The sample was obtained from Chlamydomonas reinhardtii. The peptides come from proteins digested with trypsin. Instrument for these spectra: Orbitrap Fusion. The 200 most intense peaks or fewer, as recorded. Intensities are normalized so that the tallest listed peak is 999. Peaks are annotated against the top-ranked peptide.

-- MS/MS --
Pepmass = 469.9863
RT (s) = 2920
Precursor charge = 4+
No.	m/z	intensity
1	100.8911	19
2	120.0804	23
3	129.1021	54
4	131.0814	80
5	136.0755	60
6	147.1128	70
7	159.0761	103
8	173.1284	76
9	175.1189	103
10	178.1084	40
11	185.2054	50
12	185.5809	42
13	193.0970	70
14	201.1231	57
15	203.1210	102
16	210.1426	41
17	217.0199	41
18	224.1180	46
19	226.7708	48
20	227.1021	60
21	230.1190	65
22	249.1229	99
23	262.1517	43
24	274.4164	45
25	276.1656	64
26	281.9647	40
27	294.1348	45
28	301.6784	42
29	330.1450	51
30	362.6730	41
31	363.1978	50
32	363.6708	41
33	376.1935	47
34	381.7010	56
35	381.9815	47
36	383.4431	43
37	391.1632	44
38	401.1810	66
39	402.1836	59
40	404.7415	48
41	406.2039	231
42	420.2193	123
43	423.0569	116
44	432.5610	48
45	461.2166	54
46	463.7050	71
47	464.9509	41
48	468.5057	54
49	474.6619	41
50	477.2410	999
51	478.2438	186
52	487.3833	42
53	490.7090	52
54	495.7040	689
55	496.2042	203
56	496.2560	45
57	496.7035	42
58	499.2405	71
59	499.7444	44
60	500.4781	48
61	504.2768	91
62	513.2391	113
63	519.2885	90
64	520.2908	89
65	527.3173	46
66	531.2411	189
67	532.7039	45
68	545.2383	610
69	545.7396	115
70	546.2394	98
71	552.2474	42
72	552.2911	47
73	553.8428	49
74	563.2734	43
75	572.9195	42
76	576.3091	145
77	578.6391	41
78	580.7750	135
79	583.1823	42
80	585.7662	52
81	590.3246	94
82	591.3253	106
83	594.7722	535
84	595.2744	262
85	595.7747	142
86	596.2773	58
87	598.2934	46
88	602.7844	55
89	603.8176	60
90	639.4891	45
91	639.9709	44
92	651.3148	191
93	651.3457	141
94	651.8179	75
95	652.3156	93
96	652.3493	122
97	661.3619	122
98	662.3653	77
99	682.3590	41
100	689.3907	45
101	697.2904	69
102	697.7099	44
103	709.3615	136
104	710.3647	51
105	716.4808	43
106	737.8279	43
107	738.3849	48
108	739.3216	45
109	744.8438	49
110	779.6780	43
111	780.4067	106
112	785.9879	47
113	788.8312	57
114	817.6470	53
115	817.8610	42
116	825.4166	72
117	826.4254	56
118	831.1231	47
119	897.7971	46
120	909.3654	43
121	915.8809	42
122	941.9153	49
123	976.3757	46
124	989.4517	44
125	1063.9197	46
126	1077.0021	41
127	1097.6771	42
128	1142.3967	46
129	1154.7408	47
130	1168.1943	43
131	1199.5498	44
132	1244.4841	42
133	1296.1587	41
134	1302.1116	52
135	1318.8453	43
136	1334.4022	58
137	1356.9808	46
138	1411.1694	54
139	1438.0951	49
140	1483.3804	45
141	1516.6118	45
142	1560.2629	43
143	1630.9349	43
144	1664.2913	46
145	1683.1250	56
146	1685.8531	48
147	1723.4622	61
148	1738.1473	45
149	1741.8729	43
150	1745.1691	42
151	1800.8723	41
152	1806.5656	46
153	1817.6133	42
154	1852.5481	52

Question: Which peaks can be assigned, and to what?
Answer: y1 +R at 175.12; y2 +T at 276.17; y3 +S at 363.20; y4 +G at 420.22; y5 +G at 477.24; y6 +V at 576.31; y7 +L at 689.39; y14³⁺ at 496.26; b3 +M[Oxidation]DK at 391.16; b8²⁺ at 495.70; b9²⁺ +V at 545.24; b10²⁺ +V at 594.77; b11²⁺ +L at 651.31; y5-H2O²⁺ at 230.12; y13-H2O²⁺ at 661.36; b10-H2O²⁺ at 585.77; TV-CO internal at 173.13; TV internal at 201.12; y5 13C at 478.24; b8²⁺ 13C at 496.20; b8²⁺ 13C2 at 496.70; b9²⁺ 13C at 545.74; b9²⁺ 13C2 at 546.24; b10²⁺ 13C at 595.27; b10²⁺ 13C2 at 595.77; b10²⁺ 13C3 at 596.28; b11²⁺ 13C at 651.82; b11²⁺ 13C2 at 652.32

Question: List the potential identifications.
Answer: M[Oxidation]DKM[Oxidation]TVHDVVLVGGSTR
Posterior probability: 0.99

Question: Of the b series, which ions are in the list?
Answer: b3, b8, b9, b10 and b11.

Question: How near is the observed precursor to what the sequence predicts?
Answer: Theoretical m/z = 469.9868, thus error = -1.2 ppm.

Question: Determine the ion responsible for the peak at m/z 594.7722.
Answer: m/z 594.7722 is identified as b10²⁺, representing the first 10 residues (MDKMTVHDVV), charge 2+.